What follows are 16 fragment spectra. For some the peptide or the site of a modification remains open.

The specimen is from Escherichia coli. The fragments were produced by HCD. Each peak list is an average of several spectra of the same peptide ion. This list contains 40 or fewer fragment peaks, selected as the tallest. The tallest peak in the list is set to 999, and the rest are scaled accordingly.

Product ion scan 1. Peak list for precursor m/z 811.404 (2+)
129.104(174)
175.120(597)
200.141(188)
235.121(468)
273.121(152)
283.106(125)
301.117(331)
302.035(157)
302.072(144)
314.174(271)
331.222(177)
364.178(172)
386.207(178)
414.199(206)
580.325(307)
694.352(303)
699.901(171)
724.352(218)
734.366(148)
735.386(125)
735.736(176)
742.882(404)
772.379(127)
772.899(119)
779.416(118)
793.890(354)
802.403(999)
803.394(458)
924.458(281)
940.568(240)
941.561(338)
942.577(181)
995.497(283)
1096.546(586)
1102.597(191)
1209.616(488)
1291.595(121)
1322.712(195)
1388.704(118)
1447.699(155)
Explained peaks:
m/z 175.120: y1+
m/z 235.121: b2+
m/z 331.222: y2+
m/z 364.178: b3-H2O+
m/z 694.352: y11++
m/z 724.352: b12++
m/z 734.366: y12-NH3++
m/z 742.882: y12++
m/z 802.403: p-H2O++
m/z 1291.595: b11+
m/z 1447.699: b12+
Proposed sequence: HPFEGVLHNMERR 90%
Modified residues: none
Cleavages seen: 4 of 12
Protein match: UvrABC system protein A (uvrA, P0A698)
Position in protein: 372-384
Protein's organism: Escherichia coli

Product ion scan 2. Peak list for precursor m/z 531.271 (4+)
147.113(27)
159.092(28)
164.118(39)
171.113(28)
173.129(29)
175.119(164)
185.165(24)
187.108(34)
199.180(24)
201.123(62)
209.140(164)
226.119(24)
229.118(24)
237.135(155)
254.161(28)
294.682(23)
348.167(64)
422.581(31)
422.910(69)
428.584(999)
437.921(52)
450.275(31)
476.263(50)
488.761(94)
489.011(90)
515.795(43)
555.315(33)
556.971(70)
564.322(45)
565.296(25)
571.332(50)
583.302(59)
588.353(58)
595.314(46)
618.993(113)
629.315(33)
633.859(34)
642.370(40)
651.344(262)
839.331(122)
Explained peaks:
m/z 159.092: W immonium
m/z 171.113: internal GL
m/z 173.129: internal IS-CO
m/z 175.119: y1+
m/z 201.123: internal IS
m/z 209.140: a2+
m/z 229.118: internal VE
m/z 237.135: b2+
m/z 254.161: internal PR
m/z 294.682: y5++
m/z 348.167: b3-H2O+
m/z 428.584: y11+++
m/z 450.275: y8++
m/z 515.795: y9++
m/z 571.332: y5-NH3+
m/z 583.302: internal PRMPT
m/z 588.353: y5+
m/z 629.315: y16+++
m/z 633.859: y11-NH3++
m/z 642.370: y11++
m/z 839.331: b7+
Proposed sequence: HVEGWDDPRMPTISGLRR 90%
Modified residues: none
Cleavages seen: 6 of 17
Protein match: Glutamine--tRNA ligase (glnS, P00962)
Position in protein: 282-299
Protein's organism: Escherichia coli

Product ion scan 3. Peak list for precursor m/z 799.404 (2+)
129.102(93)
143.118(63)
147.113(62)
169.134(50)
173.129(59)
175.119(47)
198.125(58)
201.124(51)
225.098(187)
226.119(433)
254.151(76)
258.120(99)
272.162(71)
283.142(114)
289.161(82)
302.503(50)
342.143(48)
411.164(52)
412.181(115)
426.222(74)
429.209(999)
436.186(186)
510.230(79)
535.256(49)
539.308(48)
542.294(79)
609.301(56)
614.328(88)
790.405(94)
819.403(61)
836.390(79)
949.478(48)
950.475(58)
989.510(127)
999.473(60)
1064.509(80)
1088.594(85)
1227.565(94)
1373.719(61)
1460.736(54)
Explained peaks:
m/z 129.102: y1-H2O+
m/z 147.113: y1+
m/z 225.098: b2+
m/z 411.164: b4+
m/z 436.186: y3+
m/z 510.230: b5+
m/z 535.256: y4+
m/z 609.301: b6+
m/z 790.405: p-H2O++
m/z 819.403: y7+
m/z 950.475: b10+
m/z 989.510: y9+
m/z 1088.594: y10+
m/z 1373.719: y13+
m/z 1460.736: y14+
Proposed sequence: HSGEVVGLGNLVC[Carbamidomethyl]EK 99%
Modified residues: carbamidomethylation on C13
Cleavages seen: 10 of 14
Protein match: Uncharacterized protein YbeL (ybeL, P0AAT9)
Position in protein: 115-129
Protein's organism: Escherichia coli

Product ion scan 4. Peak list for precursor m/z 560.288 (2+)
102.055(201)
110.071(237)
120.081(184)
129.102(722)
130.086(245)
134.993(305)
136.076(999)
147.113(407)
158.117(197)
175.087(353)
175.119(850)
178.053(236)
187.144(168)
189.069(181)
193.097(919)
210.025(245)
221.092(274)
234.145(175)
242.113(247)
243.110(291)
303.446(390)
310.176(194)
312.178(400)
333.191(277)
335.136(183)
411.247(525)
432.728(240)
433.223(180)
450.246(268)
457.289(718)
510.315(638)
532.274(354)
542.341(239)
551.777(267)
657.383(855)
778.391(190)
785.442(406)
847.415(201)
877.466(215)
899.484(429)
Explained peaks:
m/z 110.071: H immonium
m/z 120.081: F immonium
m/z 136.076: Y immonium
m/z 175.119: y1+
m/z 193.097: a2+
m/z 221.092: b2+
m/z 243.110: internal NQ
m/z 312.178: y2+
m/z 335.136: b3+
m/z 411.247: y3+
m/z 450.246: y7++
m/z 510.315: y4+
m/z 551.777: p-NH3++
m/z 657.383: y5+
m/z 785.442: y6+
m/z 899.484: y7+
Proposed sequence: GYNQFVVHR 99%
Modified residues: none
Cleavages seen: 7 of 8
Protein match: Tol-Pal system protein TolB (tolB, P0A855)
Position in protein: 189-197
Protein's organism: Escherichia coli

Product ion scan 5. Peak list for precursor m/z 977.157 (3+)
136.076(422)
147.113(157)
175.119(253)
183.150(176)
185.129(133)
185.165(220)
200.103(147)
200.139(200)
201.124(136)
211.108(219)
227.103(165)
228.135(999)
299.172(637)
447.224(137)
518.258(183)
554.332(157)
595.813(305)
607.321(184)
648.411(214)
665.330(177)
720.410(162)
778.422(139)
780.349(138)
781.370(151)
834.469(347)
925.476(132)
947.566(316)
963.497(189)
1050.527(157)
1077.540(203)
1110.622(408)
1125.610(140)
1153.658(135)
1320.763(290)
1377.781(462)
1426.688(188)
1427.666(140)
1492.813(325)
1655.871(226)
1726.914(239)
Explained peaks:
m/z 147.113: y1+
m/z 200.103: internal AAG
m/z 228.135: internal LGG
m/z 299.172: internal QLG
m/z 447.224: y4+
m/z 518.258: y5+
m/z 607.321: b5+
m/z 665.330: y6+
m/z 720.410: b6+
m/z 778.422: y7+
m/z 834.469: b8+
m/z 925.476: y8+
m/z 963.497: b9+
m/z 1125.610: y10+
m/z 1426.688: y13+
Proposed sequence: HDIIQLGGEN[Deamidated]LAAGLN[Deamidated]GESLFLFAGDQK 90%
Modified residues: deamidation on N10 and deamidation on N16
Cleavages seen: 12 of 27
Protein match: Ferric enterobactin-binding periplasmic protein FepB (fepB, P0AEL6)
Position in protein: 243-270
Protein's organism: Escherichia coli

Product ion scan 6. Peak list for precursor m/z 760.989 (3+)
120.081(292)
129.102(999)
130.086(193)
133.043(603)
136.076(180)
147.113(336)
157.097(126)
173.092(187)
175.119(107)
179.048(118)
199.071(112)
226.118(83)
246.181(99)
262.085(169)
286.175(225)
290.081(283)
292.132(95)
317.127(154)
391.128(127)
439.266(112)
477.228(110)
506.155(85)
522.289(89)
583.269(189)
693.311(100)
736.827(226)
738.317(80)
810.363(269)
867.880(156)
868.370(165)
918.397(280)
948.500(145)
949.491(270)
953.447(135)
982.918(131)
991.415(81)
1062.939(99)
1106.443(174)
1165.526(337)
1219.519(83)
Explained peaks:
m/z 120.081: F immonium
m/z 129.102: a2+
m/z 130.086: y1-NH3+
m/z 133.043: C(cam) immonium
m/z 136.076: Y immonium
m/z 147.113: y1+
m/z 157.097: b2+
m/z 246.181: y2+
m/z 262.085: internal C[Carbamidomethyl]E-CO
m/z 290.081: internal C[Carbamidomethyl]E
m/z 292.132: internal FSG
m/z 317.127: b3+
m/z 391.128: internal C[Carbamidomethyl]ET
m/z 477.228: y7++
m/z 506.155: internal C[Carbamidomethyl]ETD
m/z 522.289: y4+
m/z 583.269: y9++
m/z 693.311: y11++
m/z 736.827: y12++
m/z 810.363: y13++
m/z 867.880: y14++
m/z 868.370: y14++ isotope
m/z 918.397: y15++
m/z 953.447: y7+
m/z 982.918: y16++
m/z 1062.939: y17++
m/z 1165.526: y9+
Proposed sequence: GVC[Carbamidomethyl]ETDFSGYPDC[Carbamidomethyl]RDEFVK 99%
Modified residues: carbamidomethylation on C3 and carbamidomethylation on C13
Cleavages seen: 12 of 18
Protein match: 7-cyano-7-deazaguanine synthase (queC, P77756)
Position in protein: 122-140
Protein's organism: Escherichia coli

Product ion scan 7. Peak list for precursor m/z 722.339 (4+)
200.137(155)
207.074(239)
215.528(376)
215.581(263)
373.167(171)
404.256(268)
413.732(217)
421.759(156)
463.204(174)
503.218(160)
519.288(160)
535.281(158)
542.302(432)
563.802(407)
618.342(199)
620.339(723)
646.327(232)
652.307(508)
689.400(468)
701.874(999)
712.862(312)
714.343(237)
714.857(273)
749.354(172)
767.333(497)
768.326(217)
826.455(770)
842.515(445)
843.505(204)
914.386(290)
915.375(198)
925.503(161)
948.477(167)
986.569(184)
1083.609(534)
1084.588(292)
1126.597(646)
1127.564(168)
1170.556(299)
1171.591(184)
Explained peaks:
m/z 404.256: y3+
m/z 421.759: y7++
m/z 519.288: y4+
m/z 542.302: y10++
m/z 768.326: b13-H2O++
m/z 842.515: y7+
m/z 843.505: y7+ isotope
m/z 986.569: y9+
m/z 1083.609: y10+
Proposed sequence: GYGYDNRTNYDAYYSPGSPLLDTRK 60% or something unlisted 40%

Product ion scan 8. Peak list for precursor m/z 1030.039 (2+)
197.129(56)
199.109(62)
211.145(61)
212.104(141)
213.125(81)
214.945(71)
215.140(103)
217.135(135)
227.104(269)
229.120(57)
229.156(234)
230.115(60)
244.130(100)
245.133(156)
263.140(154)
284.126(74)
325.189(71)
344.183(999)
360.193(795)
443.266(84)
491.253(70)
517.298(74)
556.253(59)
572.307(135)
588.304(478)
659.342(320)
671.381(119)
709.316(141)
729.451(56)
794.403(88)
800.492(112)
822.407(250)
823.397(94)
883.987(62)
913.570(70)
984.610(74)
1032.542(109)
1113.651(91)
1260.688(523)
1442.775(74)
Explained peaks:
m/z 229.156: y2-NH3+
m/z 517.298: y5+
m/z 729.451: y7+
m/z 800.492: y8+
m/z 913.570: y9+
m/z 984.610: y10+
m/z 1113.651: y11+
m/z 1442.775: y15+
Proposed sequence: GYAPN[Deamidated]LGSNAEALAVIAEAVK 85% or something unlisted 15%
Modified residues: deamidation on N5
Cleavages seen: 7 of 20
Protein match: Enolase (eno, P0A6P9)
Position in protein: 211-231
Protein's organism: Escherichia coli

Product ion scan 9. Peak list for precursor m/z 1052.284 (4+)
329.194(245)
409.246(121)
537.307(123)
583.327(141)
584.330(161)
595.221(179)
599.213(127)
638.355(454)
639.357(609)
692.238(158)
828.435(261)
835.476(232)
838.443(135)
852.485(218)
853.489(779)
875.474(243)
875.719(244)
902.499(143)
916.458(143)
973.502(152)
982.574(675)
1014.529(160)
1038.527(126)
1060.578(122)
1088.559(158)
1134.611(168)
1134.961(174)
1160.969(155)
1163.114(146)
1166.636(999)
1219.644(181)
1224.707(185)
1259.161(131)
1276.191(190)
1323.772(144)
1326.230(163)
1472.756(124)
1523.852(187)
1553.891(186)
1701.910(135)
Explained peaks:
m/z 329.194: y3+
m/z 595.221: b5+
m/z 692.238: b6-NH3+
m/z 902.499: y17++
m/z 982.574: y10+
m/z 1163.114: y21++
m/z 1166.636: y31+++
m/z 1219.644: y22++
m/z 1224.707: y12+
m/z 1276.191: y23++
m/z 1323.772: y13+
m/z 1523.852: y27++
m/z 1553.891: y15+
Proposed sequence: GMENYNPPQEPWLVILYQDDHIMVVNKPSGLLSVPGR 90%
Modified residues: none
Cleavages seen: 12 of 36
Protein match: Dual-specificity RNA pseudouridine synthase RluA (rluA, P0AA37)
Position in protein: 2-38
Protein's organism: Escherichia coli

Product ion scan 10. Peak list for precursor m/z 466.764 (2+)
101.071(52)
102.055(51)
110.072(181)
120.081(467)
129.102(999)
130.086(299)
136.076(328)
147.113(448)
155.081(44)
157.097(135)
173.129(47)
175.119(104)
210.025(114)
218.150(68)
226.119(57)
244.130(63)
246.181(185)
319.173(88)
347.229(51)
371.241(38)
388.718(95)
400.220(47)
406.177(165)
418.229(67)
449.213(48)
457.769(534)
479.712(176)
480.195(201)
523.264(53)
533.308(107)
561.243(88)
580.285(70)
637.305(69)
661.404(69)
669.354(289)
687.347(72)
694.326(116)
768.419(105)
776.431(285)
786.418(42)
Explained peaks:
m/z 129.102: a2+
m/z 130.086: y1-NH3+
m/z 147.113: y1+
m/z 157.097: b2+
m/z 244.130: a3+
m/z 246.181: y2+
m/z 347.229: y3+
m/z 388.718: y6++
m/z 400.220: b4+
m/z 533.308: y4+
m/z 661.404: y5+
m/z 687.347: b6+
m/z 776.431: y6+
m/z 786.418: b7+
Proposed sequence: GVDKWTVK 99%
Modified residues: none
Cleavages seen: 6 of 7

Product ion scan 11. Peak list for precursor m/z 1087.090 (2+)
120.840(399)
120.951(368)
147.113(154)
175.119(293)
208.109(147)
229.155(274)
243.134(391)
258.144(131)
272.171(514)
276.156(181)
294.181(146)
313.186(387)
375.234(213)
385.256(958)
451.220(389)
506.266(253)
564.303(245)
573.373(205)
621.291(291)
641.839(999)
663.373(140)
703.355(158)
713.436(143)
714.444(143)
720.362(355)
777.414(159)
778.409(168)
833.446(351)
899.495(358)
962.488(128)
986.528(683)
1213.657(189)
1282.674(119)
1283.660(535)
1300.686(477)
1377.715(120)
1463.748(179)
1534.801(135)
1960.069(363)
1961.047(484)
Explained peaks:
m/z 175.119: y1+
m/z 313.186: internal VVN
m/z 375.234: y3+
m/z 573.373: y5+
m/z 899.495: y8+
m/z 986.528: y9+
m/z 1213.657: y11+
m/z 1463.748: y13+
m/z 1534.801: y14+
m/z 1960.069: y18+
m/z 1961.047: y18+ isotope
Proposed sequence: GRVVNIASYQVSPNDVVSIR 98%
Modified residues: none
Cleavages seen: 9 of 19
Protein match: Small ribosomal subunit protein uS4 (rpsD, P0A7V8)
Position in protein: 127-146
Protein's organism: Escherichia coli

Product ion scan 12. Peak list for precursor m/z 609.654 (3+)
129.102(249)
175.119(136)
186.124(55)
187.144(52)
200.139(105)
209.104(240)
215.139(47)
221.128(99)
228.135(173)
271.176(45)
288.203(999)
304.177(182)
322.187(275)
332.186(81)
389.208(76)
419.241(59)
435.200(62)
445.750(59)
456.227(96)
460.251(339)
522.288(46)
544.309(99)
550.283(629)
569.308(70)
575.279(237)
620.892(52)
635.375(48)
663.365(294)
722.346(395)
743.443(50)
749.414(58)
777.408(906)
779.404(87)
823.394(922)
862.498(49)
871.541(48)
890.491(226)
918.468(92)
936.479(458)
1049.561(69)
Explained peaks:
m/z 175.119: y1+
m/z 187.144: internal LT-CO
m/z 209.104: b2+
m/z 215.139: internal LT
m/z 271.176: y2-NH3+
m/z 288.203: y2+
m/z 304.177: b3-H2O+
m/z 322.187: b3+
m/z 332.186: b6++
m/z 419.241: b4+
m/z 460.251: y4+
m/z 522.288: a5+
m/z 550.283: b5+
m/z 575.279: y5+
m/z 635.375: a6+
m/z 663.365: b6+
m/z 722.346: y6+
m/z 823.394: y7+
m/z 918.468: y8-H2O+
m/z 936.479: y8+
m/z 1049.561: y9+
Proposed sequence: HALPMIN[Deamidated]ILTFDGDIR 99%
Modified residues: deamidation on N7
Cleavages seen: 13 of 15
Protein match: Valine--tRNA ligase (valS, P07118)
Position in protein: 293-308
Protein's organism: Escherichia coli

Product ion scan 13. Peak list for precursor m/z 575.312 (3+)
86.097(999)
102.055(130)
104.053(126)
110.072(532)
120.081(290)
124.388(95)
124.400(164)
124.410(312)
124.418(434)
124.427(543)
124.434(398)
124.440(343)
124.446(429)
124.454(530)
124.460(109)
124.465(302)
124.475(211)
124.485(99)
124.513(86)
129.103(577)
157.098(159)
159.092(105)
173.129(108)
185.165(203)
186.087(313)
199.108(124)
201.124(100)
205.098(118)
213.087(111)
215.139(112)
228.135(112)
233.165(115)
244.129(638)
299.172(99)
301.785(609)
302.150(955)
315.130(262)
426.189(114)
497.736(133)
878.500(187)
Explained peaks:
m/z 86.097: L/I immonium
m/z 102.055: E immonium
m/z 110.072: H immonium
m/z 129.103: a2+
m/z 157.098: b2+
m/z 228.135: internal VAG
m/z 299.172: internal AVAG
m/z 497.736: y10-H2O++
Proposed sequence: GVETVIIDEVHAVAGSK 60% or something unlisted 40%

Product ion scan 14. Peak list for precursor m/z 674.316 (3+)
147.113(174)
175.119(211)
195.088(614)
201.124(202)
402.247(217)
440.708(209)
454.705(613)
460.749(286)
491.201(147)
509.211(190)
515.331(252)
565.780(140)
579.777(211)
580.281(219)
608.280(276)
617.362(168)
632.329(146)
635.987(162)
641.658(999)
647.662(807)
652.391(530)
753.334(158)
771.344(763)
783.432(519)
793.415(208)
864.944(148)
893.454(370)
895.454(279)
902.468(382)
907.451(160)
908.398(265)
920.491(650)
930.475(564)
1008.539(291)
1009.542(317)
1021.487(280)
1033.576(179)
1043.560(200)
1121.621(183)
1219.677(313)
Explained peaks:
m/z 175.119: y1+
m/z 195.088: b2+
m/z 402.247: y4+
m/z 454.705: b8++
m/z 491.201: b5-H2O+
m/z 509.211: b5+
m/z 515.331: y5+
m/z 580.281: a6+
m/z 608.280: b6+
m/z 641.658: p-H3PO4+++
m/z 652.391: y6+
m/z 753.334: b7-H2O+
m/z 771.344: b7+
m/z 783.432: y7+
m/z 908.398: b8+
m/z 1021.487: b9+
Proposed sequence: HGGQEVYHIH[Phospho]MHLLGGR 99%
Modified residues: phosphorylation on H10
Cleavages seen: 11 of 16
Protein match: Purine nucleoside phosphoramidase (hinT, P0ACE7)
Position in protein: 92-108
Protein's organism: Escherichia coli

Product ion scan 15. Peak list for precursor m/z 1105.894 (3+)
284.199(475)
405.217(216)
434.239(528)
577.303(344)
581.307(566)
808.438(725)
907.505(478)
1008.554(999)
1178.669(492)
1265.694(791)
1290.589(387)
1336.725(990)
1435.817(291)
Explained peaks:
m/z 284.199: b3+
m/z 434.239: y4+
m/z 581.307: y5+
m/z 808.438: y7+
m/z 907.505: y8+
m/z 1008.554: y9+
m/z 1178.669: y11+
m/z 1265.694: y12+
m/z 1336.725: y13+
Proposed sequence: GLIYAATPASDFVC[Carbamidomethyl]GTQQVASGITVQVFTTGR 90%
Modified residues: carbamidomethylation on C14
Cleavages seen: 9 of 31
Protein match: Galactarate dehydratase (L-threo-forming) (garD, P39829)
Position in protein: 409-440
Protein's organism: Escherichia coli

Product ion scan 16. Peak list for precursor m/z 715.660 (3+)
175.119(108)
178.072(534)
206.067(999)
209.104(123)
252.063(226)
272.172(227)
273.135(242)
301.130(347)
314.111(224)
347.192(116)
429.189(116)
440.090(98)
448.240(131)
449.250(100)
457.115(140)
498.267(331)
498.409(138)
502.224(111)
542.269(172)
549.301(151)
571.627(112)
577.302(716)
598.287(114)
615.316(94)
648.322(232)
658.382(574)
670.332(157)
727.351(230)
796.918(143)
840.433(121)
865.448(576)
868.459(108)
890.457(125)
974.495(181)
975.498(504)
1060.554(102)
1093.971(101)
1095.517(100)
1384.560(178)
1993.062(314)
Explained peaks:
m/z 273.135: a2+
m/z 301.130: b2+
m/z 429.189: b4+
m/z 542.269: b5+
m/z 577.302: b11++
m/z 670.332: b6+
m/z 727.351: b7+
m/z 840.433: b8+
Proposed sequence: HYGALQGLNKAETAEKY[Phospho]GD 55% or HYGALQGLNKAET[Phospho]AEKYGD 35%
The fragments leave the site open.
Protein match: 2,3-bisphosphoglycerate-dependent phosphoglycerate mutase (gpmA, P62707)
Position in protein: 91-109
Protein's organism: Escherichia coli